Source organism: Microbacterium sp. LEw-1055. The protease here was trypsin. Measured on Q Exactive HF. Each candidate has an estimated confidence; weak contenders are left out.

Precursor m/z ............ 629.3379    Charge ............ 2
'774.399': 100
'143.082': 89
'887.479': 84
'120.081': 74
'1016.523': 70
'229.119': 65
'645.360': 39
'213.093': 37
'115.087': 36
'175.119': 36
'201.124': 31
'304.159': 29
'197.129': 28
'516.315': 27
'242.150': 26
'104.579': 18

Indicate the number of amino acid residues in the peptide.
11 amino acid residues.

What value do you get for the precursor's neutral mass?
1256.661 Da, found by subtracting 1.00728 from the m/z and multiplying the difference by 2.

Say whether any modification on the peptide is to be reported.
Nope.

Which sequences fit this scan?
* AAVELEELVER, 0.99

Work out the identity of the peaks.
115.087 a2; 143.082 b2; 175.119 y1; 201.124 int. VE-CO; 229.119 int. VE; 242.150 b3; 304.159 y2; 516.315 y4; 645.360 y5; 774.399 y6; 887.479 y7; 1016.523 y8

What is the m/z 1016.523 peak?
Ion: y8. m/z: 1016.523. Corresponds to the last 8 residues (ELEELVER), charge 1+.